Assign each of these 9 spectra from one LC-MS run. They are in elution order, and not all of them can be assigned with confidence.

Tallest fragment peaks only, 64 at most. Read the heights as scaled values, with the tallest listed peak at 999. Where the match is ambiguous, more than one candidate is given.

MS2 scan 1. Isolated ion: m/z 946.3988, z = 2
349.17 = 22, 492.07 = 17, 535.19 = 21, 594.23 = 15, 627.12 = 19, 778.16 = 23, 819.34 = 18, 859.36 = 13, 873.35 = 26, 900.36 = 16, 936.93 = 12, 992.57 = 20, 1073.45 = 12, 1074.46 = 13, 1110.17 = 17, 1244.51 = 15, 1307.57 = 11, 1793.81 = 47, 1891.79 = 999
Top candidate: KY[Phospho]YLHDDREGEGSDK
Reliability: 0.45
Alternatives: KYY[Phospho]LHDDREGEGSDK (0.40)
Species: Homo sapiens
Peak identities, assuming the first: 1891.79 p; 349.17 y3; 535.19 b3; 900.36 b6; 1244.51 y11

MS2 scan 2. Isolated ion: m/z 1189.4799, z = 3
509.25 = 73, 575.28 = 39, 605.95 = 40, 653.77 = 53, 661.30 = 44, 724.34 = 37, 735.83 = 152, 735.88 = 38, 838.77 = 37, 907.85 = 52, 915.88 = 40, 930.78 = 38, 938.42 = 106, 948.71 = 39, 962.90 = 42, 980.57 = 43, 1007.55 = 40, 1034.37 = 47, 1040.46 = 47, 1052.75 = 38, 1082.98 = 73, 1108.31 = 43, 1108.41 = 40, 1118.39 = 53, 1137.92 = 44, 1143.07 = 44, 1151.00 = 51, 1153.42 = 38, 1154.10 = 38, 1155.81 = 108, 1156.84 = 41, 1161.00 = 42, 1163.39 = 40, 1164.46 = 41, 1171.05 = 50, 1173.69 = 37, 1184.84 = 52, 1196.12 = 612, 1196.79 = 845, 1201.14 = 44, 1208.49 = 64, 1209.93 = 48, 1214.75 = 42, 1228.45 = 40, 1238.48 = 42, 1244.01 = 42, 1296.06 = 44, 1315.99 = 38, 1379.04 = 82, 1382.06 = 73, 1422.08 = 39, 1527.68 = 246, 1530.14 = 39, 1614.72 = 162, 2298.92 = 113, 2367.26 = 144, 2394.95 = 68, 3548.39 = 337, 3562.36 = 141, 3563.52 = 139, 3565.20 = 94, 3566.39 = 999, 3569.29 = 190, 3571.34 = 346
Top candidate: [Gln->pyro-Glu]-QGGYSQSNY[Phospho]NSPGSGQNYSGPPSSYQSSQGGYGR
Reliability: 0.20
Alternatives: [Gln->pyro-Glu]-QGGY[Phospho]SQSNYNSPGSGQNYSGPPSSYQSSQGGYGR (0.15); [Gln->pyro-Glu]-QGGYSQSNYNS[Phospho]PGSGQNYSGPPSSYQSSQGGYGR (0.10)
Peak identities, assuming the first: 1527.68 y15; 1614.72 y16; 735.83 y14²⁺; 509.25 y5; 1151.00 y23-NH3²⁺; 724.34 y7

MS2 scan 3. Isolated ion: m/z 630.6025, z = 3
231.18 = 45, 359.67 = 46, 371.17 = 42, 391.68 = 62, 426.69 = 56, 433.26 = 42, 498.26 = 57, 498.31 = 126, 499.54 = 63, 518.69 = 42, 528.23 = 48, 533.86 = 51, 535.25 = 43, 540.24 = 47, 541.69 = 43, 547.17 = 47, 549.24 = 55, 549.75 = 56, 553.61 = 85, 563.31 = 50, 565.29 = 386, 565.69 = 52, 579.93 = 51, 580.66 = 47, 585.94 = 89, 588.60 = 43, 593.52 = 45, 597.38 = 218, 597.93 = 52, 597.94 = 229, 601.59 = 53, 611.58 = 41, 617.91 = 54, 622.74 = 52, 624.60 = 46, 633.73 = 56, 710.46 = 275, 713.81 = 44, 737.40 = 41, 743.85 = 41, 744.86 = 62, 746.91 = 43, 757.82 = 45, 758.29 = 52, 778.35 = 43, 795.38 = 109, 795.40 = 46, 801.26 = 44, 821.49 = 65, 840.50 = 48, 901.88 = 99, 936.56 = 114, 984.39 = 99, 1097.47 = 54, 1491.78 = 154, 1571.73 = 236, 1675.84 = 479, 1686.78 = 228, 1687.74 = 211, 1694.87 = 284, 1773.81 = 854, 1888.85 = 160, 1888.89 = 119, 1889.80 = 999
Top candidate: SDDSKSS[Phospho]S[Phospho]PELVTHLK
Reliability: 0.25
Alternatives: SDDS[Phospho]KSSS[Phospho]PELVTHLK (0.20); SDDSKS[Phospho]SS[Phospho]PELVTHLK (0.20); SDDS[Phospho]KS[Phospho]SSPELVTHLK (0.05)
Peak identities, assuming the first: 1889.80 p; 710.46 y6; 597.94 p-H3PO4³⁺; 597.38 y5; 1687.74 y14; 498.31 y4; 936.56 y8; 795.38 y14-H3PO4²⁺; 901.88 y15²⁺; 821.49 y7-H2O; 624.60 p-H2O³⁺; 541.69 b10-H3PO4²⁺; 778.35 y13-NH3²⁺

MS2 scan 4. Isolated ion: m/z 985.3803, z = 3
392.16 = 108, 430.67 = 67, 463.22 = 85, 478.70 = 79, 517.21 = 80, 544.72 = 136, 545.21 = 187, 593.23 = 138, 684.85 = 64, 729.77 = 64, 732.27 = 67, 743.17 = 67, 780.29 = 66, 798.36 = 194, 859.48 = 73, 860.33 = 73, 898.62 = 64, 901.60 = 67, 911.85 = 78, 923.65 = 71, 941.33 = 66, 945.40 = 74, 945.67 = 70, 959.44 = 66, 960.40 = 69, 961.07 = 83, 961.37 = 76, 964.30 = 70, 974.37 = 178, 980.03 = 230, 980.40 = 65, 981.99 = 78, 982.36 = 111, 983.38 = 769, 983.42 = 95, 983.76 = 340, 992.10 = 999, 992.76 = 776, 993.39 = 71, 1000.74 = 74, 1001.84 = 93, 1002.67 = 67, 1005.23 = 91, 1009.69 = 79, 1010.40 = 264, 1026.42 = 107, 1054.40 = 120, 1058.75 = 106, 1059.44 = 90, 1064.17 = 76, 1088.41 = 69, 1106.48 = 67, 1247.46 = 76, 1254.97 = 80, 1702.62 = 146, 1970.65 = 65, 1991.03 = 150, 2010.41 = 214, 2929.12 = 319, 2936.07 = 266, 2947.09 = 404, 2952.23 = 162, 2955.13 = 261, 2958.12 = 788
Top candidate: GGGGYGGSGDGYNGFGNDGGYGGGGPGY[Phospho]SGGSR
Reliability: 0.55
Peak identities: 974.37 y10; 593.23 b8; 544.72 y12²⁺; 392.16 b5; 463.22 y5; 860.33 y8; 1088.41 y12; 430.67 y8²⁺; 732.27 y16-NH3²⁺

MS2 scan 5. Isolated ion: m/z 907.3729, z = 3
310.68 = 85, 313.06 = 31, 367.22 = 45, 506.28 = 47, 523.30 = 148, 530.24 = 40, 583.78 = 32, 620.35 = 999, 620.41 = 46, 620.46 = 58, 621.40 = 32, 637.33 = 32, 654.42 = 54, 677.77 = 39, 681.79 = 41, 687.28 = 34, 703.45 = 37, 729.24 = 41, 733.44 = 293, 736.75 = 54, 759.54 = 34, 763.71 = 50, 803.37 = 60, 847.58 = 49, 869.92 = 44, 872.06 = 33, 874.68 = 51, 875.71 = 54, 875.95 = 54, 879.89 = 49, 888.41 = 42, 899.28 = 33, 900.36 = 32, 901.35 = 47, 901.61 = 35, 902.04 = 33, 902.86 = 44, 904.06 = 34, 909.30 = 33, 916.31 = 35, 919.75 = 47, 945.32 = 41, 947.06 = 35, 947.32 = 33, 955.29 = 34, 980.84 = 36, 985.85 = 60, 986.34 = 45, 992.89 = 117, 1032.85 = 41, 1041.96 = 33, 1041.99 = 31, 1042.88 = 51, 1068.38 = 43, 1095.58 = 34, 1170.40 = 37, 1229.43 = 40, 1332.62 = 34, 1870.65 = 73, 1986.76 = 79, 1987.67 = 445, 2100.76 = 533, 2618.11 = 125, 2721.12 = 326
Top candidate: HAASY[Phospho]SSDSENQGSY[Phospho]SGVIPPPPGR
Reliability: 0.20
Alternatives: HAASYS[Phospho]SDSENQGSYS[Phospho]GVIPPPPGR (0.10); HAASYSS[Phospho]DSENQGSYS[Phospho]GVIPPPPGR (0.10); HAASYS[Phospho]SDSENQGSY[Phospho]SGVIPPPPGR (0.05)
Peak identities, assuming the first: 620.35 y6; 2100.76 b19; 1987.67 b18; 733.44 y7; 523.30 y5; 310.68 y6²⁺; 803.37 y15²⁺; 901.35 p-H2O³⁺; 506.28 y5-NH3; 367.22 y7²⁺; 986.34 b9; 1229.43 b11; 916.31 b16²⁺; 899.28 b8

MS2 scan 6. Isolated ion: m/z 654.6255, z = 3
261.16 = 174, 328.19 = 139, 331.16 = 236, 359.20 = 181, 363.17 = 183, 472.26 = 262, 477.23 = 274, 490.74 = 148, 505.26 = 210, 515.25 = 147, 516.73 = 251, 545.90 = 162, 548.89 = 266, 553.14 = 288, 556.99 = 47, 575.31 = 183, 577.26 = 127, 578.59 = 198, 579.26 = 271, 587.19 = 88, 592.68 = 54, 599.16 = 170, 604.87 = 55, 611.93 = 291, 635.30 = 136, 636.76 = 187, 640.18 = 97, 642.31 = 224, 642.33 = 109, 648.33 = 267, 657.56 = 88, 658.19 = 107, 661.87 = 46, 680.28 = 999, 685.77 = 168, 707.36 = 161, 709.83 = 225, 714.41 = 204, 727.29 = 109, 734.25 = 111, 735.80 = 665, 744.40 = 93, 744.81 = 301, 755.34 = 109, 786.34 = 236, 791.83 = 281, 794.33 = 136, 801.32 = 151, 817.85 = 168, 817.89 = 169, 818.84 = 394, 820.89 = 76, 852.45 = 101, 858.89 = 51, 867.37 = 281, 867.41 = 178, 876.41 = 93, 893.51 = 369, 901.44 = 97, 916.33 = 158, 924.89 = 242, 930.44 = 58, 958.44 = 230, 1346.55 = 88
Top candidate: LDVFQSY[Phospho]QSATHEQTK
Reliability: 0.98
Intensity explained: 32%; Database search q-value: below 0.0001; Species: Homo sapiens
Peak identities: 680.28 y11²⁺; 735.80 y12-NH3²⁺; 867.37 y14²⁺; 924.89 y15²⁺; 505.26 y4; 578.59 y14³⁺; 636.76 y10²⁺; 363.17 internal FQS; 359.20 y3-NH3; 817.85 y13²⁺; 916.33 b7-NH3; 515.25 y9²⁺; 328.19 b3; 642.33 y5; 901.44 y8

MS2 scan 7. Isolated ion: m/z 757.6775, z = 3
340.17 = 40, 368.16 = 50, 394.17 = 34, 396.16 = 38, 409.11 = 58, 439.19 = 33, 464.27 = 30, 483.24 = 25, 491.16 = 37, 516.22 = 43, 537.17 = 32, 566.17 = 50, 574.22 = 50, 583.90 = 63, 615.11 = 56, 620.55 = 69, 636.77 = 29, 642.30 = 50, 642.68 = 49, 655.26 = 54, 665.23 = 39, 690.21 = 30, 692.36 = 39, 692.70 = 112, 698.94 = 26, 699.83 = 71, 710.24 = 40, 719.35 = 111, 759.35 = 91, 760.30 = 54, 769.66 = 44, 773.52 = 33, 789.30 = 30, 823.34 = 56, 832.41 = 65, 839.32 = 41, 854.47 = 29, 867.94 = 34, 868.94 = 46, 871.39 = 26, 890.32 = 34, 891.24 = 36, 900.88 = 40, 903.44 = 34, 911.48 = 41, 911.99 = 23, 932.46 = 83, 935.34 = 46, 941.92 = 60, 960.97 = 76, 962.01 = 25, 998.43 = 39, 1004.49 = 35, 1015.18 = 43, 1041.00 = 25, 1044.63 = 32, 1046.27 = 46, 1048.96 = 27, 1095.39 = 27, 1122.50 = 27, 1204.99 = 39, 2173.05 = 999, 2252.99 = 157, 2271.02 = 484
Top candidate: S[Phospho]PSGGAAGPLLTPSQSLDGS[Phospho]RR
Reliability: 0.30
Alternatives: S[Phospho]PSGGAAGPLLTPSQS[Phospho]LDGSRR (0.25); S[Phospho]PSGGAAGPLLT[Phospho]PSQSLDGSRR (0.20); S[Phospho]PSGGAAGPLLTPS[Phospho]QSLDGSRR (0.05)
Species: Homo sapiens
Peak identities, assuming the first: 2271.02 p; 832.41 y15²⁺; 409.11 b4; 642.30 y11²⁺; 368.16 b5-H3PO4; 911.48 y19-H3PO4²⁺; 665.23 b8; 998.43 y8; 903.44 y17²⁺; 867.94 y16²⁺; 439.19 b6-H3PO4; 537.17 b6; 854.47 y17-H3PO4²⁺; 1048.96 b21²⁺

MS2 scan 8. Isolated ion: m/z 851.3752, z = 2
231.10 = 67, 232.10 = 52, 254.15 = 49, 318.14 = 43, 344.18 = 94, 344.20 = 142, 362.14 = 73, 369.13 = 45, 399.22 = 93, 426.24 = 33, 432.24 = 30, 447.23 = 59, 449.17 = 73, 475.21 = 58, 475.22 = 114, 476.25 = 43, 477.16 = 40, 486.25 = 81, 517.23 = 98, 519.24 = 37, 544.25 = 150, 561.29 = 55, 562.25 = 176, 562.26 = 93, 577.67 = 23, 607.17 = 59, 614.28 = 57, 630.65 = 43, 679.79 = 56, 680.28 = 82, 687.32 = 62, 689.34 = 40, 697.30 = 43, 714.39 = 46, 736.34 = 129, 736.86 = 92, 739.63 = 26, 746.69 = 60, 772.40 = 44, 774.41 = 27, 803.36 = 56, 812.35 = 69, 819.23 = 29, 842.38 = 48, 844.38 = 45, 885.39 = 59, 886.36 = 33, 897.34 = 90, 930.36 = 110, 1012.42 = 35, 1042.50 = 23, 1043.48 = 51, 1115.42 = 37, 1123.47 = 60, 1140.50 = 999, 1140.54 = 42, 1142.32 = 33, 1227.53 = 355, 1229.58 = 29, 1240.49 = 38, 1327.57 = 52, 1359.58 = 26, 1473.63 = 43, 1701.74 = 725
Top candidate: TEIMSPLY[Phospho]QDEAPK
Reliability: 0.90
Intensity explained: 55%; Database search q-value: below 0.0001; Species: Homo sapiens
Peak identities: 1140.50 y9; 1701.74 p; 1227.53 y10; 562.25 b5; 736.34 y12²⁺; 475.22 b4; 930.36 y7; 344.18 b3; 680.28 y11²⁺ isotope; 231.10 b2; 687.32 y6; 1123.47 y9-NH3; 679.79 y11²⁺; 842.38 p-H2O²⁺; 772.40 b7; 1240.49 b10-H2O; 426.24 y4-H2O

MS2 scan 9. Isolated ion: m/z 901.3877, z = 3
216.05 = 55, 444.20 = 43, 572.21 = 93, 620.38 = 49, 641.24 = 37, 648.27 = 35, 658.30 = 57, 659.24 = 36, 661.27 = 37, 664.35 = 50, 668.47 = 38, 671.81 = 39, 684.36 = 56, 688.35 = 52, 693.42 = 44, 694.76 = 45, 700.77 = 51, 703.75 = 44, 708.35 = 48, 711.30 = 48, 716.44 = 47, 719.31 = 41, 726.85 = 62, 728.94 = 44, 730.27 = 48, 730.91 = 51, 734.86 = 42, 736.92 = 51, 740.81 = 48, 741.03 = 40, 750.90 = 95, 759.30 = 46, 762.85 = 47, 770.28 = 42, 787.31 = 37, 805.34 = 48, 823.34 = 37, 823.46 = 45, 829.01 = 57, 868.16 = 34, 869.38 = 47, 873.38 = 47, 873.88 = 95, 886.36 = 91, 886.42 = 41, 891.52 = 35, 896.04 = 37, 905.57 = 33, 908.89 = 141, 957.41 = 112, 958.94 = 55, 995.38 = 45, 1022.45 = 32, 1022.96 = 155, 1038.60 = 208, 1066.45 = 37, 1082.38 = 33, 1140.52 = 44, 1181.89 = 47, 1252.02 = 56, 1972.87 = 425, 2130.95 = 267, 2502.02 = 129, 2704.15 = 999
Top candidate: SLY[Phospho]QSAGVAPESFEY[Phospho]IEAHGTGTK
Reliability: 0.85
Intensity explained: 33%; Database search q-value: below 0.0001; Species: Homo sapiens
Peak identities: 1972.87 y18; 2130.95 y20; 908.89 y16²⁺; 2502.02 y22; 957.41 b9; 873.88 y15²⁺ isotope; 572.21 b4; 886.36 b8; 730.27 b6; 873.38 y15²⁺; 759.30 a7; 770.28 b7-NH3; 641.24 b5-H2O; 787.31 b7; 659.24 b5; 1022.45 y19²⁺

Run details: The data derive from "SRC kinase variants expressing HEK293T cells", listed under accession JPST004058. The material is from Homo sapiens. Experimental condition: strain: HEK293T; material: cell lysate; extract: TiO2 phosphopeptide enrichment. The peptides come from proteins digested with trypsin.